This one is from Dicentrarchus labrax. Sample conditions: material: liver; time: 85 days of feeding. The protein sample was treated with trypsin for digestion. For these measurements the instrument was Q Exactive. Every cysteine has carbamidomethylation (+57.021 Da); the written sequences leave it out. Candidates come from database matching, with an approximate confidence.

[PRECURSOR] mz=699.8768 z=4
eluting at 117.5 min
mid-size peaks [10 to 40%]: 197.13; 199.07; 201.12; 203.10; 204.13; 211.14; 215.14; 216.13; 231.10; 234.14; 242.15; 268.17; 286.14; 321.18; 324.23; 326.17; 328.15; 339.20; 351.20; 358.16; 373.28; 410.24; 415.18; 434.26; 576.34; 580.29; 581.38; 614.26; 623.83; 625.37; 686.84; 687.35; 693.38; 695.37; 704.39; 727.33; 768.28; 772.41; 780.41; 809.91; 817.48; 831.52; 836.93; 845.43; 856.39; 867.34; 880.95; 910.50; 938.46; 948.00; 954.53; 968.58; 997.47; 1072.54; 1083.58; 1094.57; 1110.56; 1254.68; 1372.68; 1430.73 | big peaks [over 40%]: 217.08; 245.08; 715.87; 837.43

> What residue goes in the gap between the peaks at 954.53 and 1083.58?
Measured gap 129.05 versus residue mass 129.04: a match to glutamate (E).

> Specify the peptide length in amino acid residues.
Its length is 27 residues.

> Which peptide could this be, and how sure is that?
SKPAVAALGDLTELPSYEHIQAALSSK, probability 99%

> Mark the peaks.
y13²⁺	715.87
b10	910.50
y3	321.18
b2	216.13
int PAV	268.17
y13	1430.73
y9	954.53
b7	625.37
y7	704.39
int PAVAA	410.24
y2	234.14
prec-H2O⁴⁺	695.37
y8	817.48
y10	1083.58
int LGD	286.14
int PAVA	339.20
y6	576.34
y14²⁺	772.41
int PSYEH	614.26
b5²⁺	242.15
y4	434.26
y11²⁺	623.83
y15²⁺	836.93
Apparently also in the isolation window: DELGIEGPIDAAFVCEDHHIAHLIK (4+), giving b2 245.08, b3 358.16, y3 373.28, b4 415.18, y5 581.38, y7 831.52, y8 968.58, y11 1372.68